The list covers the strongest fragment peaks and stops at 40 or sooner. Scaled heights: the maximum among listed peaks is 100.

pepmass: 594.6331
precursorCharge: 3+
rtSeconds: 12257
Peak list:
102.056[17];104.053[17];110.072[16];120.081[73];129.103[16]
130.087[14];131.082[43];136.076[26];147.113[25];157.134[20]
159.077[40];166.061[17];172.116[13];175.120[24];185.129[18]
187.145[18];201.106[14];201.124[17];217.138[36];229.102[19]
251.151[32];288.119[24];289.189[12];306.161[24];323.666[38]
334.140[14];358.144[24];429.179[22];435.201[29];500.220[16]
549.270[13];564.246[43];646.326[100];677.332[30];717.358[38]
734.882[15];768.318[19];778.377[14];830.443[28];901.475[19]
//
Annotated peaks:
147.113	y1
289.189	y3
549.270	y5
646.326	y6
323.666	y6²⁺
717.358	y7
830.443	y8
901.475	y9
159.077	b2
288.119	b3
768.318	b7
129.103	y1-H2O
130.087	y1-NH3
201.124	y2-NH3
201.106	y4-NH3²⁺
564.246	b5-H2O
131.082	a2
157.134	internal-IA-CO
185.129	internal-IA
229.102	internal-PM
334.140	internal-FAD
358.144	internal-PME
429.179	internal-APME
500.220	internal-PMEAA
102.056	E immonium
104.053	M immonium
120.081	F immonium
Leading candidate: SAEFFADIALAPMEAAK
Probability correct: 99%
Modified residues: none; Calculated monoisotopic mass: 1780.8706 Da; Mass error: +3.9 ppm; Share of listed intensity explained: 72%; Protein: Solute carrier family 25 member 3 (SLC25A3, Q00325); Protein positions: 171-187; Organism: Homo sapiens; Residues the ladder does not order: S1-A2, F4-D7, M13-E14

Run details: This one is from Homo sapiens. Sample details: method: Q Exactive, LC-MS/MS. MS2 fragmentation method: HCD.